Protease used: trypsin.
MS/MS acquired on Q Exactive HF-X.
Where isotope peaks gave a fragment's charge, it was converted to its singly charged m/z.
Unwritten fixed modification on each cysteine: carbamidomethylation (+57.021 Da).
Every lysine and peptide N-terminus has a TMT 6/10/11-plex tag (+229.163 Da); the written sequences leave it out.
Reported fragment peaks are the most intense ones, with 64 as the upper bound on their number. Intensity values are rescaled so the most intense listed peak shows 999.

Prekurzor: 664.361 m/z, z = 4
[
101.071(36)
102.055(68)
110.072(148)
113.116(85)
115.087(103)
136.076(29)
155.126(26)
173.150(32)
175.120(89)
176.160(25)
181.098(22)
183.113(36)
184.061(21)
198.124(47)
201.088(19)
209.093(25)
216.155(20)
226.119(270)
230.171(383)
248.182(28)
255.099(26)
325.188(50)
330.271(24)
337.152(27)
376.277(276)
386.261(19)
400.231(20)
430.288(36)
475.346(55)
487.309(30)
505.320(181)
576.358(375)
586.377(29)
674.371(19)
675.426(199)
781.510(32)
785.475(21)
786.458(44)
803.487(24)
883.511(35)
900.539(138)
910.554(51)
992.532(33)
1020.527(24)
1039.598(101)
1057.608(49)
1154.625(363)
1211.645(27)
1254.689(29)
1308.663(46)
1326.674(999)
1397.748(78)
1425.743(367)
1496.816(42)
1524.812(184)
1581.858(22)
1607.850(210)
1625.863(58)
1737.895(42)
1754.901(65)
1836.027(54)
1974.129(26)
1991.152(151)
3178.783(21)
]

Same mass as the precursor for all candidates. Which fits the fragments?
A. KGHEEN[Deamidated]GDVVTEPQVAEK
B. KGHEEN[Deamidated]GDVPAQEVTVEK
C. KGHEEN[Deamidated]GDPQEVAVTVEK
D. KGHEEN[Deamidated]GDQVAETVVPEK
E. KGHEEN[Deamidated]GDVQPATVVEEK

Answer: A
How many b and y ions does each candidate match? 16 for A, 9 for B, 8 for C, 8 for D and 10 for E.

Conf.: 98%
Fragment annotation:
ion	m/z
y1 +K	376.277
y2 +E	505.320
y3 +A	576.358
y4 +V	675.426
y5 +Q	803.487
y6 +P	900.539
b3 +KGH	781.510
b4 +E	910.554
b5 +E	1039.598
b6 +N[Deamidated]	1154.625
b7 +G	1211.645
b8 +D	1326.674
b9 +V	1425.743
b10 +V	1524.812
b11 +T	1625.863
b12 +E	1754.901
y2-H2O	487.309
y5-H2O	785.475
y5-NH3	786.458
y6-NH3	883.511
b8-H2O	1308.663
b11-H2O	1607.850
a9	1397.748
a10	1496.816
int PQ-CO	198.124
int AE	201.088
int PQ	226.119
int PQV	325.188
Imm-Q	101.071
Imm-E	102.055
Imm-H	110.072
tag ion	230.171